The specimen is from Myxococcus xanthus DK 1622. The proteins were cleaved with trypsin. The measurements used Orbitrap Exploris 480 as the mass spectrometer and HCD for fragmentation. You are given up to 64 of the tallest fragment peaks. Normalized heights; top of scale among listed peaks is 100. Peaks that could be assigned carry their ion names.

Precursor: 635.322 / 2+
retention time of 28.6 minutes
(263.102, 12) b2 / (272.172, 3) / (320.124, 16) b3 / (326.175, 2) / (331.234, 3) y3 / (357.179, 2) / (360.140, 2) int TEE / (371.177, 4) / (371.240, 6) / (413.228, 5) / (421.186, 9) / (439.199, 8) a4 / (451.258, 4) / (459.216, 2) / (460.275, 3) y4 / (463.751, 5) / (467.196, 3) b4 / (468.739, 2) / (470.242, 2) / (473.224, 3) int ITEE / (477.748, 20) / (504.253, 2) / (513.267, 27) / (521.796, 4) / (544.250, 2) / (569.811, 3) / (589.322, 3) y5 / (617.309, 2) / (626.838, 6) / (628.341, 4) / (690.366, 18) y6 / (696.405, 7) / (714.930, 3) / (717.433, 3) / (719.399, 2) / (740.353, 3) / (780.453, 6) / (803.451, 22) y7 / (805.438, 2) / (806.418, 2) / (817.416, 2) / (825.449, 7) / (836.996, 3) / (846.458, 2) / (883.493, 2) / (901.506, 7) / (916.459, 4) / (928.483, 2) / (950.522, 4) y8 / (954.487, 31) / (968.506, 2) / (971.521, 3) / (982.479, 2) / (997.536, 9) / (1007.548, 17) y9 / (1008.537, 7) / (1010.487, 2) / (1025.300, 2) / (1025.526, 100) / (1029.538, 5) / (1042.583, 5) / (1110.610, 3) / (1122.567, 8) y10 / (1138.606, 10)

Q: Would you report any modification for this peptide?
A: Yes (deamidation on N2).

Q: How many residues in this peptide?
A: 11 residues in total.

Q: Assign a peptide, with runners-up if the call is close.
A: {"FN[Deamidated]GFITEELAK": "99%"}

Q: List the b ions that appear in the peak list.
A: b2, b3 and b4.

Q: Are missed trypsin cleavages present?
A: No, none.

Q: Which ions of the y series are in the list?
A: y3, y4, y5, y6, y7, y8, y9 and y10.